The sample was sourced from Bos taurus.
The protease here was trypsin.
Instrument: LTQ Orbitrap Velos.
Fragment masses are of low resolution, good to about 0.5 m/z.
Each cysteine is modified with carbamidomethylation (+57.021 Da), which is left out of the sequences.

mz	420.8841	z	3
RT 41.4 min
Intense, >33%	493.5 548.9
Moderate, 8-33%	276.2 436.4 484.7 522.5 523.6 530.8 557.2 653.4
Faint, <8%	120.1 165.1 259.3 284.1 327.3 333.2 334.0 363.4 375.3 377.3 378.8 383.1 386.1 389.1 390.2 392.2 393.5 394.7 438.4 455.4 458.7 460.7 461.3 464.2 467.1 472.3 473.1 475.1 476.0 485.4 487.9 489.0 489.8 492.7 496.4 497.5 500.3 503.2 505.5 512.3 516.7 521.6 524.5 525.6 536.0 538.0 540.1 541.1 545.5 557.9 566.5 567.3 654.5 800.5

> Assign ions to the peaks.
* 438.4 = y3
* 566.5 = y4
* 653.4 = y5
* 800.5 = y6
* 436.4 = y7^2+
* 493.5 = y8^2+
* 557.2 = y9^2+
* 276.2 = b2
* 390.2 = b3
* 461.3 = b4
* 654.5 = y5 M+1

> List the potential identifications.
FQNAFSQYKK - confident, 99%

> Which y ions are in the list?
y3, y4, y5, y6, y7, y8 and y9.

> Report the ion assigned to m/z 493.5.
The peak at m/z 493.5 is assigned to y8^2+, which represents the last 8 residues (NAFSQYKK), charge 2+.

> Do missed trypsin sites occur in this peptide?
n = 1; after K9.

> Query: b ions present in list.
b2, b3 and b4.